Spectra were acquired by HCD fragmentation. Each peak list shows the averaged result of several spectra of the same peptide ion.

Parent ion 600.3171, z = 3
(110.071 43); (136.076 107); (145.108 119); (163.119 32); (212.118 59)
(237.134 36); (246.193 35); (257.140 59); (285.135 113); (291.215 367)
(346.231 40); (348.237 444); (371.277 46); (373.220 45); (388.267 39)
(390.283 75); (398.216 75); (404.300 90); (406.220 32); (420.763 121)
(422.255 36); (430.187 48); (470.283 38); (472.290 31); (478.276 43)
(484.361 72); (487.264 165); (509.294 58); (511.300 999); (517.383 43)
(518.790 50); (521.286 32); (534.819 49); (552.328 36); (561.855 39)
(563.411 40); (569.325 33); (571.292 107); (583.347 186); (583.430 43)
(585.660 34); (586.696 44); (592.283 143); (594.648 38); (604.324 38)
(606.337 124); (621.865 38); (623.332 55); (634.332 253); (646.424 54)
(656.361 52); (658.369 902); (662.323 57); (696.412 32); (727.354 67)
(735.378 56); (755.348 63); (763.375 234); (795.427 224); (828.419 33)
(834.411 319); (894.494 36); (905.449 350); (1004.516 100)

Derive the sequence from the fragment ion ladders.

Precursor m/z 600.3171, charge 3+, neutral mass 1797.929 Da.

For the y series, read from the C-terminus and start from water plus a proton (19.018):
y1 291.215: +272.197 = K(+144.10)
y2 348.237: +57.022 = G
y3 511.300: +163.063 = Y
y4 658.369: +147.069 = F
y5 795.427: +137.058 = H
y6 894.494: +99.067 = V
From the last y ion to the whole peptide (MH+): 904.44 = a gap that this step does not resolve

The b ladder begins at 1.007 (a proton) and is read from the N-terminus:
b2 373.220: +372.213 = a mass that would fit D + L/I, or E + V, or M + P, after taking off the terminal +144.10
b3 487.264: +114.044 = N
b4 634.332: +147.068 = F
b5 763.375: +129.043 = E
b6 834.411: +71.036 = A
b7 905.449: +71.038 = A
b8 1004.516: +99.067 = V

Together the steps give [372.213 Da]NFEAAVHFYGK(+144.10), with each open stretch written as its mass.

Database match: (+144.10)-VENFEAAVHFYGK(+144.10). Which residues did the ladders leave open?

372.213: (+144.10)-VE, 372.213 by calculation
Total: 1797.929 Da calculated, 1797.929 Da from the precursor.

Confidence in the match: 0.99
Annotation:
511.300: y3
658.369: y4
348.237: y2
291.215: y1
905.449: b7
834.411: b6
634.332: b4
763.375: b5
795.427: y5
487.264: b3
606.337: a4
145.108: tag ion
285.135: internal HF
136.076: imm Y
571.292: b9++
1004.516: b8
398.216: y5++
257.140: internal HF-CO
735.378: a5
518.790: y8++
373.220: b2
110.071: imm H
594.648: prec-NH3+++
237.134: internal VH
894.494: y6